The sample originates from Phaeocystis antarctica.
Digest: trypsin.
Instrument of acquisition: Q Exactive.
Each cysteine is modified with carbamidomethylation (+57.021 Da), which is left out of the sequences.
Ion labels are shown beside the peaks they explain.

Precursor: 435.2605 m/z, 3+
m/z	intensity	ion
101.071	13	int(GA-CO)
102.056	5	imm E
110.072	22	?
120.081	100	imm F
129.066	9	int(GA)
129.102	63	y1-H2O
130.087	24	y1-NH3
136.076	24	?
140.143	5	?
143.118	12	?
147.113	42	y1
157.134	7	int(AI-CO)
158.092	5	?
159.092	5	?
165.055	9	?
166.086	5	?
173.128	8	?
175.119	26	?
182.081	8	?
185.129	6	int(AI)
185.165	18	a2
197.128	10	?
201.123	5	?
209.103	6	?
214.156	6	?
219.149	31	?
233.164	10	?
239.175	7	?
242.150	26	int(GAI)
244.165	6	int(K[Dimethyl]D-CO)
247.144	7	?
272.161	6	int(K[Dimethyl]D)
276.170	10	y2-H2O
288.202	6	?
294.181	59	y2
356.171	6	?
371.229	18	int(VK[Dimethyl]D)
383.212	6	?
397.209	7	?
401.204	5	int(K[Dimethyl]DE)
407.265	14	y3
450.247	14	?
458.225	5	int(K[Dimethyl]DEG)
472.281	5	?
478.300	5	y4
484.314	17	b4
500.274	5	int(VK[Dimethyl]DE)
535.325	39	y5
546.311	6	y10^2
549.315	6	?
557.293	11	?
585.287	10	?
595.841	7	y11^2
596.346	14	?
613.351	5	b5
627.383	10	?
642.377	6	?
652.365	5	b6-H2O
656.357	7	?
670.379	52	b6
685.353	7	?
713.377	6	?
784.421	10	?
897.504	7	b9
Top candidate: IVK[Dimethyl]DEGVGAIFK
Probability correct: 85%
Not ruled out: none in contention
Mods: dimethylation on K3
Calculated mass: 1302.7547 Da
Bonds covered: 10 of 11
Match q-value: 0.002
Protein match: ADP/ATP translocase (PANT1444_LOCUS9932, A0A7S0HHP4)
Location: 311-322
Organism: Phaeocystis antarctica
Residues whose order the peaks leave open: K3-D4